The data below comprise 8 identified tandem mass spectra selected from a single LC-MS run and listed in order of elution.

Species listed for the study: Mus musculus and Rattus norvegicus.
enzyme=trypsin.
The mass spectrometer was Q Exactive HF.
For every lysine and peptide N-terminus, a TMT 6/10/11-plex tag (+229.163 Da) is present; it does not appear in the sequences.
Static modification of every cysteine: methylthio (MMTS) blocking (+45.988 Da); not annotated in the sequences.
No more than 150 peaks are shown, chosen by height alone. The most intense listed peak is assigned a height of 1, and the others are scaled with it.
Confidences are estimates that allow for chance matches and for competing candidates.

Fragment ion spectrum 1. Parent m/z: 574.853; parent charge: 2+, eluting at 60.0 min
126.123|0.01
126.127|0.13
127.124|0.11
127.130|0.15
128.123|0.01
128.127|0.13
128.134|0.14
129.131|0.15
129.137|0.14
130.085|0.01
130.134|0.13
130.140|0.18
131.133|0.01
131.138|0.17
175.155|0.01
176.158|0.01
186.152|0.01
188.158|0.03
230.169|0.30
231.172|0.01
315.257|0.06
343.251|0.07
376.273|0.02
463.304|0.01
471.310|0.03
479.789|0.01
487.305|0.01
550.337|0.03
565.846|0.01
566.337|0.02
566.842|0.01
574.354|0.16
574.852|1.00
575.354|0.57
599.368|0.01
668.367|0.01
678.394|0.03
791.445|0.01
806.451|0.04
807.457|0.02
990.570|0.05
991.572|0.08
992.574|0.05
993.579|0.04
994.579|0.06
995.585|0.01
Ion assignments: 126.123 reporter ion, 126.127 reporter ion, 127.124 reporter ion, 127.130 reporter ion, 128.123 reporter ion, 128.127 reporter ion, 128.134 reporter ion, 129.131 reporter ion, 129.137 reporter ion, 130.134 reporter ion, 130.140 reporter ion, 131.133 reporter ion, 131.138 reporter ion, 230.169 tag ion, 231.172 tag ion M+1, 315.257 a(1), 343.251 b(1), 376.273 y(1), 463.304 y(2), 471.310 b(2), 550.337 y(3), 565.846 precursor-18^2, 566.337 precursor-17^2, 566.842 precursor-17^2 M+1, 574.852 precursor^2, 575.354 precursor^2 M+1, 599.368 b(4), 678.394 y(5), 806.451 y(6), 807.457 y(6) M+1
Plausible peptides:
1. LQGASSK, probability 99%
PTMs: only the fixed ones | Protein's organism: Rattus norvegicus

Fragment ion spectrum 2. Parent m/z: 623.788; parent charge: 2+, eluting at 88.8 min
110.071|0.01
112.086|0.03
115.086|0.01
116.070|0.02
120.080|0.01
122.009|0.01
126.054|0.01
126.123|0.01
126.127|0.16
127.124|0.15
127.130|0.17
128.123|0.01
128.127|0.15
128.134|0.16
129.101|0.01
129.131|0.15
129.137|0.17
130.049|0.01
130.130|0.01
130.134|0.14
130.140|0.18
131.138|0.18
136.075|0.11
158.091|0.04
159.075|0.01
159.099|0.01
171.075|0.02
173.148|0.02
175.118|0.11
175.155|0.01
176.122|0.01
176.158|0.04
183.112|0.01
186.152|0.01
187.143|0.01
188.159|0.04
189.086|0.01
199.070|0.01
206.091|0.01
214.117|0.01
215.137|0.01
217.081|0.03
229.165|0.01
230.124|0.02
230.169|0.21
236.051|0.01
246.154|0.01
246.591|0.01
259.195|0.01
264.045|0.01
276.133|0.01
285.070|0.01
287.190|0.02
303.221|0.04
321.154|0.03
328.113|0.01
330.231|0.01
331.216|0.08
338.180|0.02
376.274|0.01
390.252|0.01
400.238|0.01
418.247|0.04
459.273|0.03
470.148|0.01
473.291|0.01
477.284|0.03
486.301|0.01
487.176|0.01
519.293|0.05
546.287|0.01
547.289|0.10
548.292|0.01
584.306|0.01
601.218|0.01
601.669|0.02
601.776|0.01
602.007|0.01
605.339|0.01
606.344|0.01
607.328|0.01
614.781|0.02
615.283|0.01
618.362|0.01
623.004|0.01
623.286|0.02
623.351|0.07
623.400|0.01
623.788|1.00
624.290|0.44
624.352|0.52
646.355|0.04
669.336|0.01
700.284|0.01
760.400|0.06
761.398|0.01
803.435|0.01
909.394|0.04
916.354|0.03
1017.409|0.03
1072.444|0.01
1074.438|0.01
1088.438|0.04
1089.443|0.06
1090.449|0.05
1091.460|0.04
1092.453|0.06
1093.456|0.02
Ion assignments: 112.086 R-17 immonium, 126.123 reporter ion, 126.127 reporter ion, 127.124 reporter ion, 127.130 reporter ion, 128.123 reporter ion, 128.127 reporter ion, 128.134 reporter ion, 129.131 reporter ion, 129.137 reporter ion, 130.130 reporter ion, 130.134 reporter ion, 130.140 reporter ion, 131.138 reporter ion, 136.075 Y immonium, 158.091 y(1)-17, 175.118 y(1), 176.122 y(1) M+1, 189.086 int(SE-28), 199.070 int(SE-18), 214.117 int(VN), 217.081 int(SE), 230.169 tag ion, 236.051 int(NC-28), 264.045 int(NC), 303.221 a(1), 321.154 y(2)-17, 331.216 b(1), 338.180 y(2), 390.252 a(2), 400.238 b(2)-18, 418.247 b(2), 470.148 y(3)-17, 487.176 y(3), 519.293 a(3), 547.289 b(3), 548.292 b(3) M+1, 601.218 y(4), 614.781 precursor-18^2, 615.283 precursor-18^2 M+1, 618.362 a(4), 623.788 precursor^2, 624.290 precursor^2 M+1, 646.355 b(4), 700.284 y(5), 760.400 b(5), 761.398 b(5) M+1, 909.394 b(6), 916.354 y(7)
Plausible peptides:
1. TSEVNCYR, probability 99%
PTMs: only the fixed ones

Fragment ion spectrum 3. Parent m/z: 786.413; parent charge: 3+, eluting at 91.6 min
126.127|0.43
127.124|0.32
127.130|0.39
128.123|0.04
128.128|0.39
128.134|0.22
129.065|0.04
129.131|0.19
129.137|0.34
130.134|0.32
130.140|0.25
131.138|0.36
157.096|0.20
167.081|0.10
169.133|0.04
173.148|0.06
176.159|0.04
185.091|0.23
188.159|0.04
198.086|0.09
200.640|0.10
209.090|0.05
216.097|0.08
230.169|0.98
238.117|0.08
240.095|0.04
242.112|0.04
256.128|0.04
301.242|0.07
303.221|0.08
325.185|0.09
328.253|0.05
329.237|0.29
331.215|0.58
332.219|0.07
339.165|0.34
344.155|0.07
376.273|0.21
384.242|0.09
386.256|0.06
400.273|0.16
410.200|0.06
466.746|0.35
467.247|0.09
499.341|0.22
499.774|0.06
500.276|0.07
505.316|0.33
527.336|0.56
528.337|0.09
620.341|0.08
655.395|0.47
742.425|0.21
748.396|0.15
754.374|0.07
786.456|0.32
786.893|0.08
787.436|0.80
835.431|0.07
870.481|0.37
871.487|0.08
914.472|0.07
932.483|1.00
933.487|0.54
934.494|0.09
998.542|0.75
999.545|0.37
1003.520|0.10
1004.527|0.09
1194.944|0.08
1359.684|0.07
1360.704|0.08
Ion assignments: 126.127 reporter ion, 127.124 reporter ion, 127.130 reporter ion, 128.123 reporter ion, 128.128 reporter ion, 128.134 reporter ion, 129.065 int(GA), 129.131 reporter ion, 129.137 reporter ion, 130.134 reporter ion, 130.140 reporter ion, 131.138 reporter ion, 157.096 int(PS-28), 167.081 int(PS-18), 185.091 int(PS), 198.086 int(QS-18), 216.097 int(QS), 230.169 tag ion, 238.117 int(PSA-18), 242.112 int(PSG), 256.128 int(PSA), 303.221 a(1), 325.185 int(PVQ), 331.215 b(1), 332.219 b(1) M+1, 344.155 int(QSQ), 376.273 y(1), 400.273 a(2), 466.746 y(7)^2, 467.247 y(7)^2 M+1, 499.341 a(3), 505.316 y(2), 527.336 b(3), 528.337 b(3) M+1, 620.341 y(3), 655.395 b(4), 742.425 b(5), 748.396 y(5), 835.431 y(6), 870.481 b(6), 871.487 b(6) M+1, 914.472 y(7)-18, 932.483 y(7), 933.487 y(7) M+1, 934.494 y(7) M+2, 998.542 b(7), 999.545 b(7) M+1, 1003.520 y(8), 1004.527 y(8) M+1, 1359.684 y(12)
Plausible peptides:
1. TPVQSQQPSATAPSGADEK, probability 99%
PTMs: only the fixed ones | Protein's organism: Rattus norvegicus

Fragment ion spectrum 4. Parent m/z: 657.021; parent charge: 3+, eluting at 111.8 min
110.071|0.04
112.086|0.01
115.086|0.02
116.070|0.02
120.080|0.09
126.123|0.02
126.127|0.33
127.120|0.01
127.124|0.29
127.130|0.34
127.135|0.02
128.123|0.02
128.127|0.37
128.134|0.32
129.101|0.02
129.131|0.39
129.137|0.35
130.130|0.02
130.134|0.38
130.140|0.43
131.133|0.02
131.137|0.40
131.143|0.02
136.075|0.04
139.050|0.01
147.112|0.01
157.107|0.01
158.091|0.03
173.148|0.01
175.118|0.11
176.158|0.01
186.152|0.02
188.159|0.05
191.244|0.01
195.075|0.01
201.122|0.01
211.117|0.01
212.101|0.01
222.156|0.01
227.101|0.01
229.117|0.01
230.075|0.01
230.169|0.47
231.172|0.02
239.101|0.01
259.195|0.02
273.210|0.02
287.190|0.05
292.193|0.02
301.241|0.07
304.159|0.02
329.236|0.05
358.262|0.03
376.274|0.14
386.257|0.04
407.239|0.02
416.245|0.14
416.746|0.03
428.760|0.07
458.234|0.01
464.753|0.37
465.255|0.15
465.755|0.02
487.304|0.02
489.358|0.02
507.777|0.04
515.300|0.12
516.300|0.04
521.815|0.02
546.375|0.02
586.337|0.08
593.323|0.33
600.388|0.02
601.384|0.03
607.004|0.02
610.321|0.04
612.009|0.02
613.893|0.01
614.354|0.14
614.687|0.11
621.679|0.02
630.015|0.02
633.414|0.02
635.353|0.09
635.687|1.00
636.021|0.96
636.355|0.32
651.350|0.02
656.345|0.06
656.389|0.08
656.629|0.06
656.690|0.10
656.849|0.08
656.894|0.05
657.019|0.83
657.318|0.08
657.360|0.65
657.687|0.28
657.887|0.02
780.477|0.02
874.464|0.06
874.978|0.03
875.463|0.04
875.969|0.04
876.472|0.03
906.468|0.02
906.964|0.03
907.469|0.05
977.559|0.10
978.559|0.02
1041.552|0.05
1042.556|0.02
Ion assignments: 112.086 R-17 immonium, 120.080 F immonium, 126.123 reporter ion, 126.127 reporter ion, 127.120 reporter ion, 127.124 reporter ion, 127.130 reporter ion, 127.135 reporter ion, 128.123 reporter ion, 128.127 reporter ion, 128.134 reporter ion, 129.131 reporter ion, 129.137 reporter ion, 130.130 reporter ion, 130.134 reporter ion, 130.140 reporter ion, 131.133 reporter ion, 131.137 reporter ion, 131.143 reporter ion, 230.169 tag ion, 231.172 tag ion M+1, 259.195 a(1), 287.190 b(1), 358.262 a(2), 376.274 y(1), 386.257 b(2), 407.239 b(6)^2, 464.753 b(7)^2, 465.255 b(7)^2 M+1, 465.755 b(7)^2 M+2, 487.304 a(3), 489.358 y(2), 515.300 b(3), 516.300 b(3) M+1, 546.375 y(3), 586.337 b(4), 633.414 y(4), 635.687 precursor-64^3, 636.021 precursor-64^3 M+1, 636.355 precursor-64^3 M+2, 651.350 precursor-17^3, 657.019 precursor^3, 657.360 precursor^3 M+1, 780.477 y(5), 977.559 y(7)-64, 978.559 y(7)-64 M+1, 1041.552 y(7), 1042.556 y(7) M+1
Plausible peptides:
1. GVEAARDNM(+15.99)FSGLK, probability 99%
PTMs: oxidation on M9 | Protein's organism: Rattus norvegicus

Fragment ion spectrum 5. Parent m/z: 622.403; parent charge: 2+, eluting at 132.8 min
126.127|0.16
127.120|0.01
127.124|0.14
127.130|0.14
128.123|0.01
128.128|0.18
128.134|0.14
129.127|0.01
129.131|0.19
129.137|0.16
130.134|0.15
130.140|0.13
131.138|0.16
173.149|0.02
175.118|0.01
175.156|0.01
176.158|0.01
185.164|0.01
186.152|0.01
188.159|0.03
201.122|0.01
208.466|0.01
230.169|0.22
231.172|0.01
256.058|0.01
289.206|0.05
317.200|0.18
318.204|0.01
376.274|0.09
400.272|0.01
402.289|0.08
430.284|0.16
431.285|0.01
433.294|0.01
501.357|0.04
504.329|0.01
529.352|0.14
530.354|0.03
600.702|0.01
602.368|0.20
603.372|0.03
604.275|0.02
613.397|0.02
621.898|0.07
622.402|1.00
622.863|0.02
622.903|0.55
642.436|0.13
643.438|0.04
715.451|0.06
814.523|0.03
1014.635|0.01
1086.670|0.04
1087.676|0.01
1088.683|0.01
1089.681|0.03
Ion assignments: 126.127 reporter ion, 127.120 reporter ion, 127.124 reporter ion, 127.130 reporter ion, 128.123 reporter ion, 128.128 reporter ion, 128.134 reporter ion, 129.127 reporter ion, 129.131 reporter ion, 129.137 reporter ion, 130.134 reporter ion, 130.140 reporter ion, 131.138 reporter ion, 230.169 tag ion, 231.172 tag ion M+1, 289.206 a(1), 317.200 b(1), 318.204 b(1) M+1, 376.274 y(1), 402.289 a(2), 430.284 b(2), 431.285 b(2) M+1, 501.357 a(3), 529.352 b(3), 530.354 b(3) M+1, 602.368 y(3), 603.372 y(3) M+1, 613.397 precursor-18^2, 622.402 precursor^2, 622.903 precursor^2 M+1, 642.436 b(4), 643.438 b(4) M+1, 715.451 y(4), 814.523 y(5)
Plausible peptides:
1. SLVIPEK, probability 95%
PTMs: only the fixed ones

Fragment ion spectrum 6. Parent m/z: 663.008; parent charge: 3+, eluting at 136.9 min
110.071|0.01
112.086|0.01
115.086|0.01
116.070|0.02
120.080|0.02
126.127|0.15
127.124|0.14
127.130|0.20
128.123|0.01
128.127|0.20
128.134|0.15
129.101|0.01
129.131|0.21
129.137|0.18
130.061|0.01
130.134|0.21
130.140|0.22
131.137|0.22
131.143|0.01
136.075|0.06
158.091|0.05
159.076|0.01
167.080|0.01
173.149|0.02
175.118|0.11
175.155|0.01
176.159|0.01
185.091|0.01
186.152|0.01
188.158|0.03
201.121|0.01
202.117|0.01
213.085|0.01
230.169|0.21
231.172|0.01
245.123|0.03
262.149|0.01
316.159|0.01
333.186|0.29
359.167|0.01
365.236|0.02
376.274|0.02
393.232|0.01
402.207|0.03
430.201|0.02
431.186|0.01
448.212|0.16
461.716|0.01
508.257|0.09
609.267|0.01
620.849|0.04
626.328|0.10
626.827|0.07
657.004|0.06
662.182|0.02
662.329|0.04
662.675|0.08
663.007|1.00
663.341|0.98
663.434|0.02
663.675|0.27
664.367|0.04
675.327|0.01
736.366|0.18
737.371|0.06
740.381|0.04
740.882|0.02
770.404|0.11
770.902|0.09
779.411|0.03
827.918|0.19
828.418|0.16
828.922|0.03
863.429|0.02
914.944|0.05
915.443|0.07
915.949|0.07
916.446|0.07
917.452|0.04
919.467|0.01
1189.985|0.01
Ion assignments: 112.086 R-17 immonium, 120.080 F immonium, 126.127 reporter ion, 127.124 reporter ion, 127.130 reporter ion, 128.123 reporter ion, 128.127 reporter ion, 128.134 reporter ion, 129.131 reporter ion, 129.137 reporter ion, 130.134 reporter ion, 130.140 reporter ion, 131.137 reporter ion, 131.143 reporter ion, 136.075 Y immonium, 158.091 y(1)-17, 159.076 int(AS), 167.080 int(SP-18), 175.118 y(1), 185.091 int(SP), 213.085 int(PD), 230.169 tag ion, 231.172 tag ion M+1, 245.123 y(2)-17, 262.149 y(2), 316.159 y(3)-17, 333.186 y(3), 365.236 a(1), 393.232 b(1), 430.201 y(4)-18, 431.186 y(4)-17, 448.212 y(4), 508.257 b(2), 620.849 b(6)^2, 626.328 y(9)^2, 626.827 y(9)^2 M+1, 657.004 precursor-18^3, 663.007 precursor^3, 663.341 precursor^3 M+1, 663.675 precursor^3 M+2, 675.327 y(10)-17^2, 736.366 b(4), 737.371 b(4) M+1, 740.381 y(11)^2, 740.882 y(11)^2 M+1, 770.404 b(9)^2, 770.902 b(9)^2 M+1, 827.918 b(10)^2, 828.418 b(10)^2 M+1, 828.922 b(10)^2 M+2, 863.429 b(11)^2
Plausible peptides:
1. YDLDFKSPDDASR, probability 99%
PTMs: only the fixed ones

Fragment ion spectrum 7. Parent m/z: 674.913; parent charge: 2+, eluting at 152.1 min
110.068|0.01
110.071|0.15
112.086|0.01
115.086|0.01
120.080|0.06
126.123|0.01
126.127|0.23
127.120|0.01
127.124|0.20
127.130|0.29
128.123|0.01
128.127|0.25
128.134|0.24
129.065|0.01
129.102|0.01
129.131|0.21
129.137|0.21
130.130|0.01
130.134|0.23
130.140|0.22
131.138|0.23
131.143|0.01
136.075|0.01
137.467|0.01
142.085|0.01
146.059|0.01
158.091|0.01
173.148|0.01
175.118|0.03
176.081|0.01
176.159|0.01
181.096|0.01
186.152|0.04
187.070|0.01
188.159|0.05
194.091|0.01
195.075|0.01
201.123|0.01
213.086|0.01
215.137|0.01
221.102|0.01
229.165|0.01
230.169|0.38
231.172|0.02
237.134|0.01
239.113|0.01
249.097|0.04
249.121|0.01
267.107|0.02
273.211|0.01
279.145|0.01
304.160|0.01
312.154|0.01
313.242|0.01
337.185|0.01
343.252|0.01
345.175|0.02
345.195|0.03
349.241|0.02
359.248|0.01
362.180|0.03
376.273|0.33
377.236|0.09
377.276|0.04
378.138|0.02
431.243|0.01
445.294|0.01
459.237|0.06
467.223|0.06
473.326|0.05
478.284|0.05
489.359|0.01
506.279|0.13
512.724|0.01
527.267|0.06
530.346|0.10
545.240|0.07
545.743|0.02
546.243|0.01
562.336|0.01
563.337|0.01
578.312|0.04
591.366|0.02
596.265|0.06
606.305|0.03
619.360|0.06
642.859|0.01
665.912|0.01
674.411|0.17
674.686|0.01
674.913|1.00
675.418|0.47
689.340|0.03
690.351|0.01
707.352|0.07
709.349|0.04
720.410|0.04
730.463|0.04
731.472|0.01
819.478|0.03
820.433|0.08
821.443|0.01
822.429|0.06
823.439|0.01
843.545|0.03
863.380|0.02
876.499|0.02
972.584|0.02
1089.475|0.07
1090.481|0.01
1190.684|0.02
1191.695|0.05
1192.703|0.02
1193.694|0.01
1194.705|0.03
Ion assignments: 120.080 F immonium, 126.123 reporter ion, 126.127 reporter ion, 127.120 reporter ion, 127.124 reporter ion, 127.130 reporter ion, 128.123 reporter ion, 128.127 reporter ion, 128.134 reporter ion, 129.131 reporter ion, 129.137 reporter ion, 130.130 reporter ion, 130.134 reporter ion, 130.140 reporter ion, 131.138 reporter ion, 131.143 reporter ion, 230.169 tag ion, 231.172 tag ion M+1, 349.241 a(1), 359.248 y(1)-17, 376.273 y(1), 377.236 b(1), 377.276 y(1) M+1, 473.326 y(2), 478.284 a(2), 506.279 b(2), 530.346 y(3), 591.366 a(3), 619.360 b(3), 665.912 precursor-18^2, 674.913 precursor^2, 675.418 precursor^2 M+1, 720.410 b(4), 730.463 y(5), 731.472 y(5) M+1, 819.478 b(5), 843.545 y(6), 876.499 b(6), 972.584 y(7)
Plausible peptides:
1. FEITVGPK, probability 99%
PTMs: only the fixed ones

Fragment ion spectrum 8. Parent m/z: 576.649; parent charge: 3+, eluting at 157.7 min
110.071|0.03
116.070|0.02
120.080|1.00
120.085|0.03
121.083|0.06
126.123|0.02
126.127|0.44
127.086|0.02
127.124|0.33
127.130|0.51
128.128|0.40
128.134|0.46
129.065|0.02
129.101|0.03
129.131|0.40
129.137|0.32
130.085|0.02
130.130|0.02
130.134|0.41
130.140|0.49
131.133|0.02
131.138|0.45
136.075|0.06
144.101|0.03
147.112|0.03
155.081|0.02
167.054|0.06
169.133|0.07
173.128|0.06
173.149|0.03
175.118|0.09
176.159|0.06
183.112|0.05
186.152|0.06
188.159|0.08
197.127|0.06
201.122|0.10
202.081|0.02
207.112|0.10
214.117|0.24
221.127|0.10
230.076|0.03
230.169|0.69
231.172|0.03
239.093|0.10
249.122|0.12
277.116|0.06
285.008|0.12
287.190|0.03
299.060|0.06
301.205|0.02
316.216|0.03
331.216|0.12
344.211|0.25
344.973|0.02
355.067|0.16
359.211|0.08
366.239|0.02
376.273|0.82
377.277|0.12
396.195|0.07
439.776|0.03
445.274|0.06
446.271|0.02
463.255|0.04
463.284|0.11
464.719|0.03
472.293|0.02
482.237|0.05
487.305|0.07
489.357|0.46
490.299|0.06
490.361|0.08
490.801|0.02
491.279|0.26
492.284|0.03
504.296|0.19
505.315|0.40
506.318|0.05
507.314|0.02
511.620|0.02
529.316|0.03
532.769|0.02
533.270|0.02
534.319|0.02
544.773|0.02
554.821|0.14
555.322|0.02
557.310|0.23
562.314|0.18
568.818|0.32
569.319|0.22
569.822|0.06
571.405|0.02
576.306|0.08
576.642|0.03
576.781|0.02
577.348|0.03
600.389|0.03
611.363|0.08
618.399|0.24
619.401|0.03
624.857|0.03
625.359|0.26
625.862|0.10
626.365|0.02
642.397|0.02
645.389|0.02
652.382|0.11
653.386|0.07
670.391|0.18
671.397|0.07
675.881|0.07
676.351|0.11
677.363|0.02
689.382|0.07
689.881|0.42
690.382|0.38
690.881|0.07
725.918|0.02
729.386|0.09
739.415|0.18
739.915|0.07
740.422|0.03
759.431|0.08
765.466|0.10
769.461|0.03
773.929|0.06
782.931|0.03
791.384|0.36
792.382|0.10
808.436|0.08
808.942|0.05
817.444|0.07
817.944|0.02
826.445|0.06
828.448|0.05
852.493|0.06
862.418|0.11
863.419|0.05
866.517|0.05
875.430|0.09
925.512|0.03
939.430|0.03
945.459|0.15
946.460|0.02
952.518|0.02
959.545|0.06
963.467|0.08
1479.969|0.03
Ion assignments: 120.080 F immonium, 121.083 F immonium M+1, 126.123 reporter ion, 126.127 reporter ion, 127.124 reporter ion, 127.130 reporter ion, 128.128 reporter ion, 128.134 reporter ion, 129.131 reporter ion, 129.137 reporter ion, 130.130 reporter ion, 130.134 reporter ion, 130.140 reporter ion, 131.133 reporter ion, 131.138 reporter ion, 230.169 tag ion, 231.172 tag ion M+1, 316.216 a(1), 344.211 b(1), 376.273 y(1), 377.277 y(1) M+1, 463.284 a(2), 489.357 y(2), 490.361 y(2) M+1, 491.279 b(2), 492.284 b(2) M+1, 534.319 a(3), 562.314 b(3), 576.642 precursor^3, 600.389 y(3)-18, 618.399 y(3), 619.401 y(3) M+1, 676.351 b(4), 765.466 y(4), 791.384 b(5), 792.382 b(5) M+1, 862.418 b(6), 863.419 b(6) M+1, 866.517 y(5), 945.459 b(7)-18, 946.460 b(7)-18 M+1, 963.467 b(7)
Plausible peptides:
1. NFANDATFEIK, probability 99%
PTMs: only the fixed ones